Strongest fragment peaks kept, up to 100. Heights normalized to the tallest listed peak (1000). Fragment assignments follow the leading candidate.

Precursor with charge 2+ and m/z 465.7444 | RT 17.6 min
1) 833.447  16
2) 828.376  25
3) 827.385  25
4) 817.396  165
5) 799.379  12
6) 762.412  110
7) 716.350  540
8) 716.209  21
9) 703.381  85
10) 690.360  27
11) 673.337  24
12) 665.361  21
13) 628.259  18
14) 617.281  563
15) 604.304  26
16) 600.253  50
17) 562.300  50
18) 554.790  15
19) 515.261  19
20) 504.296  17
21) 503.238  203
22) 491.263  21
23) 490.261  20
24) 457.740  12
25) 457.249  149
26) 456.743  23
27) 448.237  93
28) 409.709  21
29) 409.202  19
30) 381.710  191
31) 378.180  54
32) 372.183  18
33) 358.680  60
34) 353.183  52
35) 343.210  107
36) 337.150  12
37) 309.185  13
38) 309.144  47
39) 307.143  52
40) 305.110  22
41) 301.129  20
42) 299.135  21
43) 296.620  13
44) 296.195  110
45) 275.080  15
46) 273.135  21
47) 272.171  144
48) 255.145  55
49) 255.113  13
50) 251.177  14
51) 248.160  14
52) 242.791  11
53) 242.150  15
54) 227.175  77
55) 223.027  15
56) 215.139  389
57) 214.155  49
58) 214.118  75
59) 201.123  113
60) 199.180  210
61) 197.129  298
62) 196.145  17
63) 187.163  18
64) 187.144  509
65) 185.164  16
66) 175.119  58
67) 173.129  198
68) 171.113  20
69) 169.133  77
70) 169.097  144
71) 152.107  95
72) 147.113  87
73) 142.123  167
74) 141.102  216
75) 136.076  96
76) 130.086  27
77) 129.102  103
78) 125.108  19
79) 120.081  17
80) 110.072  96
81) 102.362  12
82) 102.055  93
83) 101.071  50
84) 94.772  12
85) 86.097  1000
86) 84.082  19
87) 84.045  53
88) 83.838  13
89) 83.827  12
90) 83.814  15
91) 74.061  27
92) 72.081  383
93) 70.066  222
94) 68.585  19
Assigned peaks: imm. P (70.066), imm. V (72.081), imm. T (74.061), imm. L/I (86.097), AP-CO internal (141.102), AP internal (169.097), TV-CO internal (173.129), y(1) (175.119), a(2) (187.144), b(2)-H2O (197.129), TV internal (201.123), VN internal (214.118), b(2) (215.139), y(2)-NH3 (255.145), y(2) (272.171), NC[+57.0215] internal (275.080), b(3)-H2O (296.195), y(5)(2+) (309.144), y(3) (343.210), y(6)(2+) (358.680), y(7)(2+) (409.202), precursor-H2O(2+) (456.743), y(4) (503.238), y(5)-NH3 (600.253), y(5) (617.281), y(6) (716.350), y(7) (817.396)
Hits:
1) LTVNC[+57.0215]APR - 99%
PTMs: carbamidomethylation on C5
Chemical formula: C38H67N13O12S
Monoisotopic mass: 929.4753 Da
Mass error: -1.1 ppm
Explained intensity: 67%
Bonds covered: 7 of 7
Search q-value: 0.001
Neutral mass: 929.474 Da

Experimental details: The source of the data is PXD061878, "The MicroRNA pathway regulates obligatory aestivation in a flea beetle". Sample source (organism): Psylliodes chrysocephalus. Experimental condition: material: whole body, adult females (pool of 4). The proteins were cleaved with trypsin. MS2 spectra: HCD, acquired on Q Exactive.